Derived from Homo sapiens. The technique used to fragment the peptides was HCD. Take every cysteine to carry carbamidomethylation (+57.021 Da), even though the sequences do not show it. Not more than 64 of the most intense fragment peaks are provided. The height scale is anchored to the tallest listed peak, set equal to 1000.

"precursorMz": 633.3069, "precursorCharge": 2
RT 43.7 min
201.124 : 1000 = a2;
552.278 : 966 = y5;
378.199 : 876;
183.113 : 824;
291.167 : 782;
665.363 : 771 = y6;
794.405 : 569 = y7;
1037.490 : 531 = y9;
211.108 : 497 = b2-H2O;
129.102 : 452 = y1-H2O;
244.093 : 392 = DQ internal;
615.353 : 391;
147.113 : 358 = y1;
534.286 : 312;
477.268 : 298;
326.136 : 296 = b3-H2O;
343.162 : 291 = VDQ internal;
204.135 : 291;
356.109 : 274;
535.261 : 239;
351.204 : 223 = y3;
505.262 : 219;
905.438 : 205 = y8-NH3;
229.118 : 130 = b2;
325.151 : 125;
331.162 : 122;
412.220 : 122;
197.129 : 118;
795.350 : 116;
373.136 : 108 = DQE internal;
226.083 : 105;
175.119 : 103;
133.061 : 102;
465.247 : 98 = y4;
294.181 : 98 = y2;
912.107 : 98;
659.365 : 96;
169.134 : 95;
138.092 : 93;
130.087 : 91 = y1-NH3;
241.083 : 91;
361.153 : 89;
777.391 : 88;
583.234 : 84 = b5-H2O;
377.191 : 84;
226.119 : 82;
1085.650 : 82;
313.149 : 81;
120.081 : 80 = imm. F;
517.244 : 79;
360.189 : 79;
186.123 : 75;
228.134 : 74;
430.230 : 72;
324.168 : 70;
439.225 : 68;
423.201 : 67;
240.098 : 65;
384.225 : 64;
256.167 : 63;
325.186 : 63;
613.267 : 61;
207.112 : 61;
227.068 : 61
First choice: EVDQELSNGFK
Match confidence: fairly high, 90%
PTMs: none
Share of listed intensity explained: 49%
Backbone bonds with an ion: 8 of 10
Species: Homo sapiens
Measured neutral mass: 1264.599 Da
Order not fixed by the main ion series: E1-V2, D3-Q4